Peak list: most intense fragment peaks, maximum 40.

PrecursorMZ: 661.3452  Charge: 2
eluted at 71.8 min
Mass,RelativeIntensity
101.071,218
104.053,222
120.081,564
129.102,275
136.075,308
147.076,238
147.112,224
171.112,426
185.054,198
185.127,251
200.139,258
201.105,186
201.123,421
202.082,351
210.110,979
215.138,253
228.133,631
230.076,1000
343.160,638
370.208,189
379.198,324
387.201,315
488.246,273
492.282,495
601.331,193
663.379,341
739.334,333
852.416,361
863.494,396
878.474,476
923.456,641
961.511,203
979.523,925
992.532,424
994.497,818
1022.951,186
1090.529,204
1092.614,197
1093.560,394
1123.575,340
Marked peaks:
mz,ion
147.11,y1 +K
379.20,y3 +MT
492.28,y4 +L
878.47,y7 +SWL
979.52,y8 +T
1092.61,y9 +I
230.08,b2 +ND
343.16,b3 +I
129.10,y1-18
961.51,y8-18
202.08,a2
387.20,SWL internal
488.25,ITSW internal
104.05,imm(M)
Best hit: NDITSWLLMTK
Certainty: 99%
Mods: none; Mass error: +0.8 ppm; From protein: Spectrin beta chain (LOC116290061, A0A6P8HCV3); Neutral mass: 1320.676 Da

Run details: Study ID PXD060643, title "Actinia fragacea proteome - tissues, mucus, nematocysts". Biological source: Actinia fragacea. Experimental condition: extract: SDT buffer protein extract, trypsin digest. The enzyme used for digestion was trypsin. Fragmentation: HCD; instrument: Q Exactive HF.